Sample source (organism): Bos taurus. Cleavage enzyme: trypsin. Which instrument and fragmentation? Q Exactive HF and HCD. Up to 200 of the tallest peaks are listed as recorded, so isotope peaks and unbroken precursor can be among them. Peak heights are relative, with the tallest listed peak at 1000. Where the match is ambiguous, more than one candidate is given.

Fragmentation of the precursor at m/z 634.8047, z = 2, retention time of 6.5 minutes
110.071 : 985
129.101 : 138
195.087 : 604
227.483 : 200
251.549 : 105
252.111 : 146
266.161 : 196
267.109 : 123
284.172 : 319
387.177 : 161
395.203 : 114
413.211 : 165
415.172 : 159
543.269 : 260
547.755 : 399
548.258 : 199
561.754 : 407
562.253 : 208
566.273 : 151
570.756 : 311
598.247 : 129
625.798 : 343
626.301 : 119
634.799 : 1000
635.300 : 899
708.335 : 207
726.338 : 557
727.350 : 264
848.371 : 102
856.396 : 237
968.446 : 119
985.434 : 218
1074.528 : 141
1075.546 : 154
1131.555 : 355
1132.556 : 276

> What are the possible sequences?
  HGGYKPTDEHK (prob. 99%)

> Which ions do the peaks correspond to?
Imm-H	110.071
y1-H2O	129.101
b2	195.087
b3	252.111
y2-H2O	266.161
int(EH)	267.109
y2	284.172
a4	387.177
y3-H2O	395.203
y3	413.211
b4	415.172
b5	543.269
b10++	561.754
b10++ isotope	562.253
y10++	566.273
prec-H2O++	625.798
prec-H2O++ isotope	626.301
y6-H2O	708.335
y6	726.338
b8	856.396
b9	985.434
y9	1074.528
y10	1131.555
y10 isotope	1132.556

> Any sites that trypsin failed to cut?
No site was missed.

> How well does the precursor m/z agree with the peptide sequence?
The calculated m/z is 634.8046, so the error is +0.2 ppm.

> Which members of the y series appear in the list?
y2, y3, y6, y9 and y10.

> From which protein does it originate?
Creatine kinase B-type (CKB, Q5EA61), residues 97 to 107.